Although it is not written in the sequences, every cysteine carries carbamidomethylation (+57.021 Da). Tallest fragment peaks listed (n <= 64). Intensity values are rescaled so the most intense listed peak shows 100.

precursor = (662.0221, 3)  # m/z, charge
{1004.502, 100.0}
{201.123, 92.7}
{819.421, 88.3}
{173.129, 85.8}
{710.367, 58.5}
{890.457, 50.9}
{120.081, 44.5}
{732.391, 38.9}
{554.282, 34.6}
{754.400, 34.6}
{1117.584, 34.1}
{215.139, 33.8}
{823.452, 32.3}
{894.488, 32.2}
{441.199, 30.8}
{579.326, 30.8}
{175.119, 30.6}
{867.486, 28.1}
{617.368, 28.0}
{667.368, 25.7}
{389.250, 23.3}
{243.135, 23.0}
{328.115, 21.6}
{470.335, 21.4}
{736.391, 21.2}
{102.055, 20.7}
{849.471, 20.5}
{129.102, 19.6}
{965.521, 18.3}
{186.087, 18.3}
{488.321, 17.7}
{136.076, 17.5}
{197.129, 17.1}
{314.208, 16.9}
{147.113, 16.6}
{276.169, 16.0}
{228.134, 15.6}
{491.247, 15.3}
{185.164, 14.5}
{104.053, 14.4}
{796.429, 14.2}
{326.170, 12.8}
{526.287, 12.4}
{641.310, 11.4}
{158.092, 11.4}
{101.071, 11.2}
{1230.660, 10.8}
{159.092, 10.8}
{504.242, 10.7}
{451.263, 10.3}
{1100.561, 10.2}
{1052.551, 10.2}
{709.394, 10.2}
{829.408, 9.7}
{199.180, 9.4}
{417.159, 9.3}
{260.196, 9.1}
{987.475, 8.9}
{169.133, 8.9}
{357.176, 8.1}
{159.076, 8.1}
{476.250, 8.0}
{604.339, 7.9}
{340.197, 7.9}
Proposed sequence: TVLPDDLLINASDEVLTR
Match probability: 99%
Chemical formula: C86H146N22O31 | Precursor error: -4.0 ppm | Explained intensity: 67% | Cleavages seen: 15 of 17 | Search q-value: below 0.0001 | Precursor neutral mass: 1983.044 Da
Annotated peaks: {"102.055": "immonium E", "158.092": "y1-17", "159.076": "internal AS", "173.129": "a2", "175.119": "y1", "186.087": "internal NA", "197.129": "internal LT-18", "201.123": "b2", "215.139": "internal LT", "228.134": "internal IN", "276.169": "y2", "314.208": "b3", "326.170": "internal LPD", "328.115": "internal PDD", "389.250": "y3", "441.199": "internal LPDD", "488.321": "y4", "526.287": "b5", "554.282": "internal PDDLL", "617.368": "y5", "641.310": "b6", "667.368": "internal PDDLLI", "732.391": "y6", "736.391": "b7-18", "754.400": "b7", "819.421": "y7", "849.471": "b8-18", "867.486": "b8", "890.457": "y8", "987.475": "y9-17", "1004.502": "y9", "1100.561": "y10-17", "1117.584": "y10", "1230.660": "y11"}

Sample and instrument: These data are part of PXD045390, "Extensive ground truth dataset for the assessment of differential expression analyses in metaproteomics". Cleavage enzyme: trypsin. MS/MS on Orbitrap Exploris 480, fragmentation by HCD.